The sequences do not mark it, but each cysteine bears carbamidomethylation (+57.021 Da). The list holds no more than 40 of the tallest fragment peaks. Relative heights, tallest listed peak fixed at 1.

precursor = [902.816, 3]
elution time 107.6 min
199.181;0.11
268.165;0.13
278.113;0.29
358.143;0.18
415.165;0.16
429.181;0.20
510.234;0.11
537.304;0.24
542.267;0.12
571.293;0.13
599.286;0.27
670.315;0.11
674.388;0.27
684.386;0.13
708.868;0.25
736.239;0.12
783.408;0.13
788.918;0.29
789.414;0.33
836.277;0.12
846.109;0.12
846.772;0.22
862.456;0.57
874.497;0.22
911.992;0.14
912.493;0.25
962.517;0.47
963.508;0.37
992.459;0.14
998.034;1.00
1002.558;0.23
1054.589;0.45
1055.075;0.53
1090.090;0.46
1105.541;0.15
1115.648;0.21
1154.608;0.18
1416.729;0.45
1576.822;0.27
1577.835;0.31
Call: IGPMEAIATVFPVTGLVRDSDGGYIK
Match confidence: high, 90%
Monoisotopic mass: 2705.4098 Da
Explained intensity: 65%
Bond coverage: 11 of 25
Protein: 5'-3' exoribonuclease 1 (XRN1, P22147)
Neutral mass: 2705.426 Da
Stretches of unproven order: I1-G2, P12-D21, G22-K26
Ion assignments: 268.165 [b3], 278.113 [internal GGY], 358.143 [internal PME], 415.165 [internal GPME], 429.181 [internal PMEA], 510.234 [b5-H2O], 537.304 [y5], 542.267 [internal PMEAI], 571.293 [a6], 599.286 [b6], 783.408 [b8], 788.918 [y15^2], 789.414 [y15^2 isotope], 846.109 [y24^3], 862.456 [y16^2], 911.992 [y17^2], 912.493 [y17^2 isotope], 962.517 [y18^2], 998.034 [y19^2], 1054.589 [y20^2], 1090.090 [y21^2], 1154.608 [y22^2], 1576.822 [y15], 1577.835 [y15 isotope]

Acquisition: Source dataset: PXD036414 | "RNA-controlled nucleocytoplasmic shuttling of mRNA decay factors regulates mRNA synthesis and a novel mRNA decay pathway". Sample source (organism): Saccharomyces cerevisiae. Sample conditions: treatment: anti-FLAG pull-down (bait Xrn1-FLAG); extract: SDS-PAGE in-gel tryptic digest. The protease used was trypsin. The instrument in this experiment was Q Exactive; ions were fragmented by HCD.